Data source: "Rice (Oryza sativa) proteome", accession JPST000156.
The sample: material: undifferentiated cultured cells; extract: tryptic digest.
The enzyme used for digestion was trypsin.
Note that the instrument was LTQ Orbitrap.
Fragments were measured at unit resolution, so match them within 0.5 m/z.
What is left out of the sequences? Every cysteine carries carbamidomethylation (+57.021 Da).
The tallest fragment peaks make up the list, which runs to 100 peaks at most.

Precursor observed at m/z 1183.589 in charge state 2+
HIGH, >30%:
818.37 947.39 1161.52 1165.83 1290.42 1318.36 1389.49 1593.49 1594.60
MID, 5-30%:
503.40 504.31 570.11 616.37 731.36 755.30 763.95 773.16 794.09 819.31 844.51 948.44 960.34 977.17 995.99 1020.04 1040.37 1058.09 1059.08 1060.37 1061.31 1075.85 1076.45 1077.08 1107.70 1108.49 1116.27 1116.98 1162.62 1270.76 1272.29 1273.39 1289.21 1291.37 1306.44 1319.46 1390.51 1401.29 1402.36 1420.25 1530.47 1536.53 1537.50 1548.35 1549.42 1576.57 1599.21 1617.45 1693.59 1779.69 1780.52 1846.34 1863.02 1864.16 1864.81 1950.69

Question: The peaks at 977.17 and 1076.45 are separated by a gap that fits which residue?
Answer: A difference of 99.28 is observed; it matches valine (V), residue mass 99.07.

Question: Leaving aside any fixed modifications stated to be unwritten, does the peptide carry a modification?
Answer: None.

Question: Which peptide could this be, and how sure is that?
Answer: DVLDGSSVGFVETLESDLSQLR (99%)

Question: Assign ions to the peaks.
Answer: 503.40 (y4), 570.11 (b6-NH3), 616.37 (y5), 731.36 (y6), 755.30 (b8-H2O), 773.16 (b8), 818.37 (y7), 819.31 (y7 iso1), 947.39 (y8), 948.44 (y8 iso1), 960.34 (b10-NH3), 977.17 (b10), 1020.04 (y19^2+), 1060.37 (y9), 1061.31 (y9 iso1), 1076.45 (b11), 1161.52 (y10), 1162.62 (y10 iso1), 1290.42 (y11), 1291.37 (y11 iso1), 1306.44 (b13), 1389.49 (y12), 1390.51 (y12 iso1), 1536.53 (y13), 1537.50 (y13 iso1), 1593.49 (y14), 1779.69 (y16), 1780.52 (y16 iso1), 1950.69 (b19)

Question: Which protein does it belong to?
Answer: phosphoglycerate mutase (2,3-diphosphoglycerate-independent) (Os01g0817700, Q5QMK7), residues 171 to 192; number of other genes with the same peptide: 1.

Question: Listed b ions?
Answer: b8, b10, b11, b13 and b19.

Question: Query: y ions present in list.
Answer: y4, y5, y6, y7, y8, y9, y10, y11, y12, y13, y14, y16 and y19.

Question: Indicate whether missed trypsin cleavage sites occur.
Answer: Missed sites: 0.